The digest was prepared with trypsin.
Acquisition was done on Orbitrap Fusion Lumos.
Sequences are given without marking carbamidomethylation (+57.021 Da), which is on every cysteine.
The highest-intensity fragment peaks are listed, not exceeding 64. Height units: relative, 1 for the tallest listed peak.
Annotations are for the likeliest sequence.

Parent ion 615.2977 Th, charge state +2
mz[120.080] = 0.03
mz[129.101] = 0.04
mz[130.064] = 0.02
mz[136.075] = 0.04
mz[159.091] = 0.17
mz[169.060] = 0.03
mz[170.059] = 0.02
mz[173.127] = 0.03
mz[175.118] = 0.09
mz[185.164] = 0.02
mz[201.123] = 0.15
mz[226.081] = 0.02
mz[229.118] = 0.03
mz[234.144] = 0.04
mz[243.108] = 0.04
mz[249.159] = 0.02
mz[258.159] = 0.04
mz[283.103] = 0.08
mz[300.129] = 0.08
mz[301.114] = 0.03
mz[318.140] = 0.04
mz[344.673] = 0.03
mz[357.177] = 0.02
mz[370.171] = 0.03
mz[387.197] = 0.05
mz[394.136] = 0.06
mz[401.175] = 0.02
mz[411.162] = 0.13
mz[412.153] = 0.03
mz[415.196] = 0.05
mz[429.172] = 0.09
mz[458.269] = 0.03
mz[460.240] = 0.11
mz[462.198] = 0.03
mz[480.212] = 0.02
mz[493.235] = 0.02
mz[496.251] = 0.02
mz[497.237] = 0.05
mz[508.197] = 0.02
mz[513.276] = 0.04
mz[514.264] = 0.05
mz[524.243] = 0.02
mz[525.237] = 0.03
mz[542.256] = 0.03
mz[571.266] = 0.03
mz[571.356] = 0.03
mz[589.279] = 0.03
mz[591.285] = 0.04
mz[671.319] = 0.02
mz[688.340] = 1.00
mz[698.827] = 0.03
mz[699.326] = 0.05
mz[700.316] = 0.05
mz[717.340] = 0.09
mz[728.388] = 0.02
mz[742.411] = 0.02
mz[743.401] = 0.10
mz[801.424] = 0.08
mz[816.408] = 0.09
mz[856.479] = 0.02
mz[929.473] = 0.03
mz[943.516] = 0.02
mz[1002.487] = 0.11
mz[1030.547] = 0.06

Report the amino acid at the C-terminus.
Arginine, symbol R.

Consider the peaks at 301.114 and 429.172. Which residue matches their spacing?
Spacing 128.058 -> glutamine (Q), residue mass 128.059.

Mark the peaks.
- 175.118: y1 +R
- 387.197: y3 +PD
- 591.285: y5 +GF
- 688.340: y6 +P
- 344.673: y6 2+
- 801.424: y7 +I
- 929.473: y8 +Q
- 301.114: b3 +EGN
- 429.172: b4 +Q
- 542.256: b5 +I
- 370.171: y3-NH3
- 671.319: y6-NH3
- 169.060: b2-H2O
- 283.103: b3-H2O
- 411.162: b4-H2O
- 524.243: b5-H2O
- 401.175: a4
- 243.108: internal NQ
- 300.129: internal GNQ
- 120.080: immonium F

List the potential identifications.
  EGNQIPGFPDR (0.99)
Likely co-fragmented peptide: DIWVQEPESK, 2+, precursor 615.80. Ions: b2 229.118, y2 234.144, b3 415.196, y4 460.240, b4 514.264, y5 589.279, y6 717.340, y7 816.408, y8 1002.487